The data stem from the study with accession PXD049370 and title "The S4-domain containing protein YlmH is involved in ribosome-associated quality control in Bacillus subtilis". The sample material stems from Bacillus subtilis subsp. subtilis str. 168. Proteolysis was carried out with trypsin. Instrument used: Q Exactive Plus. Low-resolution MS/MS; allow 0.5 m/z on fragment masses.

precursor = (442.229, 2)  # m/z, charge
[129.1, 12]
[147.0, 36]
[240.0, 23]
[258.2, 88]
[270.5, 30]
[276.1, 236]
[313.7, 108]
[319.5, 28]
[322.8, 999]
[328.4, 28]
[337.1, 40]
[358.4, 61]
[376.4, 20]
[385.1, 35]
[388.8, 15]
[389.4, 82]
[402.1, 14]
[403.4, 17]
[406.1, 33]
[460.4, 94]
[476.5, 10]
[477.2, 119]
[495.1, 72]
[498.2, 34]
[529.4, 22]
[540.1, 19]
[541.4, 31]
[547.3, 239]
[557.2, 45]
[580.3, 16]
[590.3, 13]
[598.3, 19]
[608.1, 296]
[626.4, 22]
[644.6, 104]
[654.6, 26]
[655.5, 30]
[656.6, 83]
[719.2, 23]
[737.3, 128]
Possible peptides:
#1 [Gln->pyro-Glu]-QGAPSAIEK (prob. 99%)
Calculated mass: 882.4447 Da; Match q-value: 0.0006; Source protein: Uncharacterized protein YbxB (ybxB, P37872); Location: 168-176; Protein's organism: Bacillus subtilis; Observed mass: 882.443 Da
Fragment assignments:
[129.1, 12] "?"
[147.0, 36] "y1"
[240.0, 23] "b3"
[258.2, 88] "y2-H2O"
[270.5, 30] "?"
[276.1, 236] "y2"
[313.7, 108] "y6-H2O 2+"
[319.5, 28] "?"
[322.8, 999] "y6 2+"
[328.4, 28] "?"
[337.1, 40] "b4"
[358.4, 61] "y7 2+"
[376.4, 20] "?"
[385.1, 35] "?"
[388.8, 15] "?"
[389.4, 82] "y3"
[402.1, 14] "?"
[403.4, 17] "?"
[406.1, 33] "b5-H2O"
[460.4, 94] "y4"
[476.5, 10] "?"
[477.2, 119] "b6-H2O"
[495.1, 72] "b6"
[498.2, 34] "?"
[529.4, 22] "y5-H2O"
[540.1, 19] "?"
[541.4, 31] "?"
[547.3, 239] "y5"
[557.2, 45] "?"
[580.3, 16] "?"
[590.3, 13] "?"
[598.3, 19] "?"
[608.1, 296] "b7"
[626.4, 22] "y6-H2O"
[644.6, 104] "y6"
[654.6, 26] "?"
[655.5, 30] "?"
[656.6, 83] "?"
[719.2, 23] "b8-H2O"
[737.3, 128] "b8"